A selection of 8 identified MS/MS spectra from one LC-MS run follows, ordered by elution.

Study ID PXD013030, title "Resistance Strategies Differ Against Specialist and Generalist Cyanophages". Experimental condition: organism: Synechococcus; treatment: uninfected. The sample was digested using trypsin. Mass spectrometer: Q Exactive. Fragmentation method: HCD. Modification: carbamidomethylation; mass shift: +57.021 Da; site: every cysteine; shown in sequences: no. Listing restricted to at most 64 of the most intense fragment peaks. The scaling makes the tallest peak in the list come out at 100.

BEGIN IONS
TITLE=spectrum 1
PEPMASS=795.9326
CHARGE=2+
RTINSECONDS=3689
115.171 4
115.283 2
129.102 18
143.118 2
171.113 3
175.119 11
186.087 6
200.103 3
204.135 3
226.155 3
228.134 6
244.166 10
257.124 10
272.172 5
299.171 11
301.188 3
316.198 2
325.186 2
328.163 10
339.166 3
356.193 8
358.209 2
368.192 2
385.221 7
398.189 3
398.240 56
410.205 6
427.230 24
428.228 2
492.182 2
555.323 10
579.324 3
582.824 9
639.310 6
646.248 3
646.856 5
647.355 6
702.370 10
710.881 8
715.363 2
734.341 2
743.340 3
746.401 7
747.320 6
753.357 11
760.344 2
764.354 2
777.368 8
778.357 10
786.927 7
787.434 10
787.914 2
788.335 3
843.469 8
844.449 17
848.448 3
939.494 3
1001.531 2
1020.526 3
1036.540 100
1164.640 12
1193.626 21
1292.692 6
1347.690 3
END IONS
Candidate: VAQGAKPGEGGQLPGPK 0.99
Precursor error: -1.2 ppm
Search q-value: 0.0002
Precursor neutral mass: 1589.851 Da
Assigned peaks: y2 = 244.166, y3 = 301.188, y4 = 398.240, y10 = 939.494, y11 = 1036.540, y12 = 1164.640, y12^2 = 582.824, y14 = 1292.692, y14^2 = 646.856, y15^2 = 710.881, y16^2 = 746.401, b2 = 171.113, b3 = 299.171, b4 = 356.193, b5 = 427.230, b6 = 555.323, b13 = 1193.626, b15 = 1347.690, y1-H2O = 129.102, y2-H2O = 226.155, y15-NH3^2 = 702.370, b4-NH3 = 339.166, b5-NH3 = 410.205, a2 = 143.118, parent-H2O^2 = 786.927, internal QG = 186.087, internal AQ = 200.103, internal AQG = 257.124, internal AQGA = 328.163, internal QGAK = 385.221, y14^2 iso1 = 647.355, parent-H2O^2 iso1 = 787.434

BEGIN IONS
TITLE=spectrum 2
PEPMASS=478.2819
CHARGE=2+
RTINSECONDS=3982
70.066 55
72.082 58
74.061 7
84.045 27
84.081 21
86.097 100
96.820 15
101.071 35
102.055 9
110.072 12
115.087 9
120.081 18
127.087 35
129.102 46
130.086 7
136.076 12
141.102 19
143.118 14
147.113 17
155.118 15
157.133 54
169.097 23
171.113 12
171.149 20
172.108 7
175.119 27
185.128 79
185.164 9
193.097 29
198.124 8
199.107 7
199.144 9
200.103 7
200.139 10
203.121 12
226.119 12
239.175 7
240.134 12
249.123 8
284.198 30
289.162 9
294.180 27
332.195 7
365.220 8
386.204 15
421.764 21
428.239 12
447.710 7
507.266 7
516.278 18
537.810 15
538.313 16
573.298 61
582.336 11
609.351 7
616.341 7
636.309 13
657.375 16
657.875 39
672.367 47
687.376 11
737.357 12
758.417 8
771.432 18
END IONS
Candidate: LAVVGPSGAGK 0.99
Precursor error: -0.6 ppm
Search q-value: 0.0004
Precursor neutral mass: 954.549 Da
Assigned peaks: y1 = 147.113, y4 = 332.195, y6 = 516.278, y7 = 573.298, y8 = 672.367, y9 = 771.432, b2 = 185.128, b3 = 284.198, y1-H2O = 129.102, y1-NH3 = 130.086, a2 = 157.133, internal AV-CO = 143.118, internal AV = 171.113, internal VV-CO = 171.149, internal VV = 199.144, P immonium = 70.066, V immonium = 72.082, K-NH3 immonium = 84.081, L/I immonium = 86.097

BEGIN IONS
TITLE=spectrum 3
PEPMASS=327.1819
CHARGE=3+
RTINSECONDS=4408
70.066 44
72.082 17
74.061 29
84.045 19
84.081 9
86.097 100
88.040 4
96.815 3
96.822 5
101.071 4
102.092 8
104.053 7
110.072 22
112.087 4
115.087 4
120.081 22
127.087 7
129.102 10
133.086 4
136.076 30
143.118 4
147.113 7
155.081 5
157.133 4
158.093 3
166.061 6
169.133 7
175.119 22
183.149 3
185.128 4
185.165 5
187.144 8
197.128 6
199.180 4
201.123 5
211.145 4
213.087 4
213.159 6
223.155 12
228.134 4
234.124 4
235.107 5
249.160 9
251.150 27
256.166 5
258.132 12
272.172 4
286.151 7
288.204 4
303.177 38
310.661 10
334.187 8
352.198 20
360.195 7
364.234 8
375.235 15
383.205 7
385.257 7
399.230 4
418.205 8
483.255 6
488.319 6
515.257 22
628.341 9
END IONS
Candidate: TLHLPDQR 0.99
Precursor error: -0.8 ppm
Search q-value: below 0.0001
Precursor neutral mass: 978.524 Da
Assigned peaks: y1 = 175.119, y2 = 303.177, y3 = 418.205, y4 = 515.257, y4^2 = 258.132, y5 = 628.341, y6^2 = 383.205, b3 = 352.198, y1-NH3 = 158.093, y2-NH3 = 286.151, b2-H2O = 197.128, b3-H2O = 334.187, a1 = 74.061, a2 = 187.144, internal LP-CO = 183.149, internal LP = 211.145, internal PD = 213.087, internal LH-CO = 223.155, internal LH = 251.150, internal LHL = 364.234, P immonium = 70.066, Q-NH3 immonium = 84.045, L/I immonium = 86.097, D immonium = 88.040, Q immonium = 101.071, H immonium = 110.072, R-NH3 immonium = 112.087

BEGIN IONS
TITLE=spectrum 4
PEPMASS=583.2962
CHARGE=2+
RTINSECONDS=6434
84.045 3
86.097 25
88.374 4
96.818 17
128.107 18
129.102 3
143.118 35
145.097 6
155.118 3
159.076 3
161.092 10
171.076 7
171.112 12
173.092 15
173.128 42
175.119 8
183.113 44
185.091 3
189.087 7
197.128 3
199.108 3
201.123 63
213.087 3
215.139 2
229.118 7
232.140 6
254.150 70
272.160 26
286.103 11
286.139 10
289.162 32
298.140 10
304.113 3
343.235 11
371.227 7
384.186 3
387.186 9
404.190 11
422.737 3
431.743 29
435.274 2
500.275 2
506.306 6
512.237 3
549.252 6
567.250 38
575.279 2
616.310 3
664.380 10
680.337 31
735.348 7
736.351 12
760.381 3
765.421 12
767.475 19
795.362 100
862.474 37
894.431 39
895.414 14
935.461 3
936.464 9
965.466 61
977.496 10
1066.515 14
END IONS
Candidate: VTAVDIYDGGR 0.99
Precursor error: +0.3 ppm
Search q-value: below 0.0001
Precursor neutral mass: 1164.578 Da
Assigned peaks: y1 = 175.119, y2 = 232.140, y3 = 289.162, y4 = 404.190, y5 = 567.250, y6 = 680.337, y7 = 795.362, y8 = 894.431, y9 = 965.466, y10 = 1066.515, b2 = 201.123, b3 = 272.160, b4 = 371.227, b2-H2O = 183.113, b3-H2O = 254.150, a2 = 173.128, a4 = 343.235, internal AV-CO = 143.118, internal TA-CO = 145.097, internal AV = 171.112, internal TA = 173.092, internal DI = 229.118, internal AVD = 286.139, internal TAVD = 387.186, L/I immonium = 86.097

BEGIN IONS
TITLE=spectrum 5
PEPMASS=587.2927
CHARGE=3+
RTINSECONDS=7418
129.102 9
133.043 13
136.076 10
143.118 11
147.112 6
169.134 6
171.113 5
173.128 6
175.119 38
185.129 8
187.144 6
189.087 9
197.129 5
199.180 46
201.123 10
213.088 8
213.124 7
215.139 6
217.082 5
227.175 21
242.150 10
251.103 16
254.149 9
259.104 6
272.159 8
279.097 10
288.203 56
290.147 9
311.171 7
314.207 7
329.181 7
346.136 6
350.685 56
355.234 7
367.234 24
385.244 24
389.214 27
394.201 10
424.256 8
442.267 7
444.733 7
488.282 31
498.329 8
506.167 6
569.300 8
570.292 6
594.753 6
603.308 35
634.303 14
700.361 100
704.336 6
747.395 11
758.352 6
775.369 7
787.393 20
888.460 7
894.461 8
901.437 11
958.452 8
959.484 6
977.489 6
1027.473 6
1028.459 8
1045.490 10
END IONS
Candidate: LLQSLCSGNSPDVVDR 0.99
Precursor error: -0.4 ppm
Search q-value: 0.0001
Precursor neutral mass: 1758.856 Da
Assigned peaks: y1 = 175.119, y2 = 290.147, y3 = 389.214, y4 = 488.282, y5 = 603.308, y6 = 700.361, y6^2 = 350.685, y7 = 787.393, y7^2 = 394.201, y8 = 901.437, y9 = 958.452, y10 = 1045.490, b2 = 227.175, b3 = 355.234, b4 = 442.267, y10-H2O = 1027.473, y10-NH3 = 1028.459, y11-NH3^2 = 594.753, y14-H2O^2 = 758.352, b4-H2O = 424.256, a2 = 199.180, internal SL-CO = 173.128, internal SL = 201.123, internal PD = 213.088, internal LQ = 242.150, internal SGN = 259.104, internal LQS-H2O = 311.171, internal LQS = 329.181, internal SGNS = 346.136, C(cam) immonium = 133.043

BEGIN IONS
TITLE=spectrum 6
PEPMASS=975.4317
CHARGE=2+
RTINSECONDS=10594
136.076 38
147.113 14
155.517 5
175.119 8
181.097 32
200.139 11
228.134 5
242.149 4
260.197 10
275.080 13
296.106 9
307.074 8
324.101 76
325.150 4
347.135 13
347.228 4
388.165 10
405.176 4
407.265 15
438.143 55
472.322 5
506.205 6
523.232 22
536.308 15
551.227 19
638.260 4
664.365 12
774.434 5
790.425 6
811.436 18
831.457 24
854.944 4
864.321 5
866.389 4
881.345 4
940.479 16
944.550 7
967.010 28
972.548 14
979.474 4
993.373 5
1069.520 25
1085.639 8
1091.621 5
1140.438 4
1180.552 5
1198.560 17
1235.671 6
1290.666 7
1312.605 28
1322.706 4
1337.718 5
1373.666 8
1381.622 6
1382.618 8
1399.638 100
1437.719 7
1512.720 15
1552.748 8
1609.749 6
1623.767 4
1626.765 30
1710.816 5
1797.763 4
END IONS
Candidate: YCNISNEEEFQEFIK 0.99
Precursor error: -1.3 ppm
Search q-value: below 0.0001
Precursor neutral mass: 1948.849 Da
Assigned peaks: y1 = 147.113, y2 = 260.197, y3 = 407.265, y4 = 536.308, y5 = 664.365, y6 = 811.436, y7 = 940.479, y8 = 1069.520, y9 = 1198.560, y10 = 1312.605, y11 = 1399.638, y12 = 1512.720, y13 = 1626.765, b2 = 324.101, b3 = 438.143, b4 = 551.227, b5 = 638.260, b7 = 881.345, y9-H2O = 1180.552, y11-H2O = 1381.622, y11-NH3 = 1382.618, y13-NH3 = 1609.749, b7-NH3 = 864.321, a2 = 296.106, a4 = 523.232, internal NI-CO = 200.139, internal NI = 228.134, internal CN = 275.080, internal CNI = 388.165, internal EFQ = 405.176, Y immonium = 136.076

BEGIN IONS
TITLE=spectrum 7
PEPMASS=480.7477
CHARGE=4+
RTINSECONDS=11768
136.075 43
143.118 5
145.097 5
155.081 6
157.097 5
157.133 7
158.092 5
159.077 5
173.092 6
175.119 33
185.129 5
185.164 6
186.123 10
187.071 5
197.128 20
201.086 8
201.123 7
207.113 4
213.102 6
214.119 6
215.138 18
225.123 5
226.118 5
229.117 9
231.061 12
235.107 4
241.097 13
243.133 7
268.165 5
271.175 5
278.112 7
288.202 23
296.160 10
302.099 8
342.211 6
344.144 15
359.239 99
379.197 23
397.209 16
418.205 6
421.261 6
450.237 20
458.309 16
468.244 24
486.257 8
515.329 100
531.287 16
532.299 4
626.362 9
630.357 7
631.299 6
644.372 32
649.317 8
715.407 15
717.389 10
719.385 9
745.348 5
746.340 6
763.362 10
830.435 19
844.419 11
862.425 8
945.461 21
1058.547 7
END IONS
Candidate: EIATAYNVLDDAEGVALR 0.99
Precursor error: -1.0 ppm
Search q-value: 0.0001
Precursor neutral mass: 1918.962 Da
Assigned peaks: y1 = 175.119, y2 = 288.202, y3 = 359.239, y4 = 458.309, y5 = 515.329, y6 = 644.372, y7 = 715.407, y8 = 830.435, y9 = 945.461, y10 = 1058.547, b2 = 243.133, b5 = 486.257, b6 = 649.317, b7 = 763.362, b8 = 862.425, y1-NH3 = 158.092, y2-NH3 = 271.175, y3-NH3 = 342.211, y6-H2O = 626.362, b2-H2O = 225.123, b3-H2O = 296.160, b4-H2O = 397.209, b5-H2O = 468.244, b7-H2O = 745.348, b7-NH3 = 746.340, b8-H2O = 844.419, a2 = 215.138, internal AT-CO = 145.097, internal AT-H2O = 155.081, internal GV = 157.097, internal IA-CO = 157.133, internal DA-CO = 159.077, internal AT = 173.092, internal IA = 185.129, internal NV-CO = 186.123, internal DA = 187.071, internal AE = 201.086, internal LD-CO = 201.123, internal AY-CO = 207.113, internal NV = 214.119, internal LD = 229.117, internal DD = 231.061, internal AY = 235.107, internal YN = 278.112, internal DDA = 302.099, internal LDD = 344.144, Y immonium = 136.075

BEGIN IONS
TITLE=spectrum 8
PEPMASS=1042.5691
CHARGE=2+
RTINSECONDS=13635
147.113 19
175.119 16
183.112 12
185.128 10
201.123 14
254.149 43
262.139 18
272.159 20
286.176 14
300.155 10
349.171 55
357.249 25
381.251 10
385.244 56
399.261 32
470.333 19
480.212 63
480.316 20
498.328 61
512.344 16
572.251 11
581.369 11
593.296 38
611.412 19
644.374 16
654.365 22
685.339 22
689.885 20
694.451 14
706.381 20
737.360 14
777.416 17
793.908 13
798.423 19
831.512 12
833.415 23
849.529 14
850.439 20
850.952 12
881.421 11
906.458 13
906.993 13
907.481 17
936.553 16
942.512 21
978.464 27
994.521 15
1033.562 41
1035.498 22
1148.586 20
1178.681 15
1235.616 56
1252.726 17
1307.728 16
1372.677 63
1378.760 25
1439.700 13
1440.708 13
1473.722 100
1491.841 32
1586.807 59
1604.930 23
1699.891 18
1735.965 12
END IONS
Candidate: VTALLITHSIEEALLMSDK 0.99
Precursor error: +0.1 ppm
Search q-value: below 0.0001
Precursor neutral mass: 2083.124 Da
Assigned peaks: y1 = 147.113, y2 = 262.139, y3 = 349.171, y4 = 480.212, y5 = 593.296, y6 = 706.381, y7 = 777.416, y8 = 906.458, y9 = 1035.498, y10 = 1148.586, y11 = 1235.616, y12 = 1372.677, y13 = 1473.722, y13^2 = 737.360, y14 = 1586.807, y14^2 = 793.908, y15 = 1699.891, y16^2 = 906.993, y17^2 = 942.512, b2 = 201.123, b3 = 272.159, b4 = 385.244, b5 = 498.328, b6 = 611.412, b9 = 936.553, b11 = 1178.681, b12 = 1307.728, b12^2 = 654.365, b13 = 1378.760, b13^2 = 689.885, b14 = 1491.841, b15 = 1604.930, b16 = 1735.965, b2-H2O = 183.112, b3-H2O = 254.149, b5-H2O = 480.316, b7-H2O = 694.451, b8-H2O = 831.512, a4 = 357.249, a5 = 470.333, parent-H2O^2 = 1033.562, internal AL = 185.128, internal TAL = 286.176, internal TALL = 399.261